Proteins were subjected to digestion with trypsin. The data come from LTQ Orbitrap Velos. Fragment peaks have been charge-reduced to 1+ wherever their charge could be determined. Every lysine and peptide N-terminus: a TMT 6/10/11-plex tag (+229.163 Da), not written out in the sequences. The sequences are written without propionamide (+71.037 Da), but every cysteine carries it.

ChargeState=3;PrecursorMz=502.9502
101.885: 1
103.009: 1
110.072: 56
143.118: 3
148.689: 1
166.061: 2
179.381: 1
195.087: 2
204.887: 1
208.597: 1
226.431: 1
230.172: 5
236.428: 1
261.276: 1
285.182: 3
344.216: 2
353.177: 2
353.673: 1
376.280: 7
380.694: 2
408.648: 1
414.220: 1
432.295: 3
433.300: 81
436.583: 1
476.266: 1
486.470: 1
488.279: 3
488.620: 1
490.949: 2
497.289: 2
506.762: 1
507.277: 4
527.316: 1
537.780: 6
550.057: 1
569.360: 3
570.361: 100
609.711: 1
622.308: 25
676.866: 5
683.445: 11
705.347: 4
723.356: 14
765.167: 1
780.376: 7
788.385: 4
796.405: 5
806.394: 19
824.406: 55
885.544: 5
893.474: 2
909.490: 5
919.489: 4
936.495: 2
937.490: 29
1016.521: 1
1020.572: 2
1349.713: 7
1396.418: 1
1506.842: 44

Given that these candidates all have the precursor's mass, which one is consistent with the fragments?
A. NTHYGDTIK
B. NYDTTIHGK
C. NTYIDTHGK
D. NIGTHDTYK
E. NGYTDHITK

NYDTTIHGK, candidate B. Matches among the b and y ions: 2 for A, 12 for B, 6 for C, 2 for D and 3 for E.

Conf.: 99%
Annotation: 110.072 is Imm-H | 230.172 is intact tag | 344.216 is b1 | 376.280 is y1 | 433.300 is y2 | 507.277 is b2 | 537.780 is b7++ | 570.361 is y3 | 622.308 is b3 | 683.445 is y4 | 705.347 is b4-H2O | 723.356 is b4 | 796.405 is a5 | 806.394 is b5-H2O | 824.406 is b5 | 885.544 is y6 | 909.490 is a6 | 937.490 is b6 | 1506.842 is parent